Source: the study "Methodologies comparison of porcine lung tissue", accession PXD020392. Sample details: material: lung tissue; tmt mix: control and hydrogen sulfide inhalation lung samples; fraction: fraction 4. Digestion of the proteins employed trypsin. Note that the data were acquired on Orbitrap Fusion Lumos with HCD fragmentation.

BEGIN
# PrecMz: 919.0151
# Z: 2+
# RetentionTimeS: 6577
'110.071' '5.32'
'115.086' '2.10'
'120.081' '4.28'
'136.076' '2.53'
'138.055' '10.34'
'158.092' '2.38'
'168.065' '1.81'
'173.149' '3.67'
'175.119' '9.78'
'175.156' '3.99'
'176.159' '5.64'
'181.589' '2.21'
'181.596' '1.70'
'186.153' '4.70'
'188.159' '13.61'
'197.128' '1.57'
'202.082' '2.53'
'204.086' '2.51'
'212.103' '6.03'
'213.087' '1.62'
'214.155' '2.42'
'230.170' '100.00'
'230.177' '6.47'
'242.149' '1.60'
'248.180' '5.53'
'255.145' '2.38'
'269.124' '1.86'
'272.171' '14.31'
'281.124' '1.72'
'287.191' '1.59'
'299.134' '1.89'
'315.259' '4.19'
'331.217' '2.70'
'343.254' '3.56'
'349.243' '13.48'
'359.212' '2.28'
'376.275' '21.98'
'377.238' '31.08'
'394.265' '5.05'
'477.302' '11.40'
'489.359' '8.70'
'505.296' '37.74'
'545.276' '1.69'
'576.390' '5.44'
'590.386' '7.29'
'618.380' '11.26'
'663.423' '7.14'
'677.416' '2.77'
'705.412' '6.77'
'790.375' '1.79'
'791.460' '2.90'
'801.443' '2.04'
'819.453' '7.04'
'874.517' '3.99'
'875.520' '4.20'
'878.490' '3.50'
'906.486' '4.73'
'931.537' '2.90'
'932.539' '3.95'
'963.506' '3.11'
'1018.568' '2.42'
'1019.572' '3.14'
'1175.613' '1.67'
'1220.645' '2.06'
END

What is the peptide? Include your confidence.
{"[TMT6plex]-FQLSNSGPNSSLK[TMT6plex]": 0.99}

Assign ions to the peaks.
- 230.17: intact tag
- 505.30: b2
- 377.24: b1
- 376.28: y1
- 349.24: a1
- 477.30: a2
- 618.38: b3
- 489.36: y2
- 590.39: a3
- 663.42: y4
- 819.45: b5
- 705.41: b4
- 212.10: int. PN
- 576.39: y3
- 906.49: b6
- 120.08: Imm-F
- 875.52: y6 13C
- 874.52: y6
- 878.49: a6
- 963.51: b7
- 791.46: a5
- 931.54: y7
- 677.42: a4
- 202.08: int. SN
- 214.16: int. QL-CO
- 1018.57: y8
- 801.44: b5-H2O
- 299.13: int. PNS
- 269.12: int. GPN
- 281.12: int. PNS-H2O
- 242.15: int. QL